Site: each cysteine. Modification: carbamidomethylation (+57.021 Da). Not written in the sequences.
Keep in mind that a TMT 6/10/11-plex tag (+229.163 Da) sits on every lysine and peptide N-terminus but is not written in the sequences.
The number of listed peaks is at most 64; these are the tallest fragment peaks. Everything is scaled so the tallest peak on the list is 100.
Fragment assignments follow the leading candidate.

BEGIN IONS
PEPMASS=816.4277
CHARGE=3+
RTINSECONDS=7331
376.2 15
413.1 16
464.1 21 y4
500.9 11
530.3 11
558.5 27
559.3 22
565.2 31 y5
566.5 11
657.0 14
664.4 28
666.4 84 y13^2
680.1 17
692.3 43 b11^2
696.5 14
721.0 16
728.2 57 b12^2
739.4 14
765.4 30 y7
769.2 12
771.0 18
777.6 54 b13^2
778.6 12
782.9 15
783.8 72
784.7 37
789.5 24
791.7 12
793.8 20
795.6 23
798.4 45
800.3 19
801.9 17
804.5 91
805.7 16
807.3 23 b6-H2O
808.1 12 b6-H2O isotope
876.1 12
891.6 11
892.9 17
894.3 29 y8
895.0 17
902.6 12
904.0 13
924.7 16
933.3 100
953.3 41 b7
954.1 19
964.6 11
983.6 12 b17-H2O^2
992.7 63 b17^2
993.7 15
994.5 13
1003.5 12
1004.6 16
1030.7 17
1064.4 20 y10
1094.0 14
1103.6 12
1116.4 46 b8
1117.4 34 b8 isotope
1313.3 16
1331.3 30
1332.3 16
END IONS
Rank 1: AQAPVEQYPGIAVETVTDSSR
Confidence: high
Also possible: n/a
Formula: C103[13C]4H172N27[15N]O37
Mass error: +2.9 ppm
Explained intensity: 37%
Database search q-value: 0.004
Neutral mass: 2446.261 Da
Order not shown by the fragments: A1-Q7, P9-I11, T15-V16, D18-R21

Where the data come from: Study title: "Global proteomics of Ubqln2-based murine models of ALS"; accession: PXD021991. The study's record names Homo sapiens and Mus musculus. Conditions of this sample: material: hippocampus; tmt channels: Ubqln2 knockout and wild type littermates mixed; method: TMT10-plex SPS-MS3, Orbitrap Fusion; fraction: 10. Peptides were generated by digestion with trypsin. These are CID spectra. The fragment scans are low resolution (about ±0.5 m/z).